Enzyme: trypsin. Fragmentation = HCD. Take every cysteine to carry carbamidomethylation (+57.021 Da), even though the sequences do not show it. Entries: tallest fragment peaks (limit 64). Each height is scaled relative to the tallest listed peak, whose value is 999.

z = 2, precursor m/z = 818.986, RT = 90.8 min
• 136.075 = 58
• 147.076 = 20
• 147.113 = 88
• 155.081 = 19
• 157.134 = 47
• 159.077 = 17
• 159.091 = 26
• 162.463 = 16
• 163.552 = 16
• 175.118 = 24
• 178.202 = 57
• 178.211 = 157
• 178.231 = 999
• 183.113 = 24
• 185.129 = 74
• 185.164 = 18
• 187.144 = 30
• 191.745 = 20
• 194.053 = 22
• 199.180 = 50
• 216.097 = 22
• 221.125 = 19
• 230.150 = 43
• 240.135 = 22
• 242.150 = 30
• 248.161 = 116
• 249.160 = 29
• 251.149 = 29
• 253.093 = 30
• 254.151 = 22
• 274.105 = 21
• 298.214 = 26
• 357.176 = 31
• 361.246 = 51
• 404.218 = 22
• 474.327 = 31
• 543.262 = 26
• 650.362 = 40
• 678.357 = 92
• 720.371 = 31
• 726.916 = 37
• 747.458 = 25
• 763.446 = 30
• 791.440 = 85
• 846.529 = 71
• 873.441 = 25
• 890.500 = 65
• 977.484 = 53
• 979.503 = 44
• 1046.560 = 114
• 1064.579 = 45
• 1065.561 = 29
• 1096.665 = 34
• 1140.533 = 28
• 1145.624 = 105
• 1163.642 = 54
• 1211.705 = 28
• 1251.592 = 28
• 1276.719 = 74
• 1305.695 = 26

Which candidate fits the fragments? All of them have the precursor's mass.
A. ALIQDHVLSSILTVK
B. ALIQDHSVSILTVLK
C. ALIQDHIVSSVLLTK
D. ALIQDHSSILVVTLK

C, ALIQDHIVSSVLLTK.

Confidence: very strong, 99%
Explained peaks: [(147.11, "y1"), (248.16, "y2"), (361.25, "y3"), (474.33, "y4"), (747.46, "y7"), (846.53, "y8"), (1096.67, "y10"), (1211.71, "y11"), (726.92, "y13^2+"), (185.13, "b2"), (298.21, "b3"), (678.36, "b6"), (791.44, "b7"), (890.50, "b8"), (1064.58, "b10"), (1163.64, "b11"), (1276.72, "b12"), (230.15, "y2-18"), (1046.56, "b10-18"), (1145.62, "b11-18"), (157.13, "a2"), (650.36, "a6"), (763.45, "a7"), (357.18, "int(IQD)")]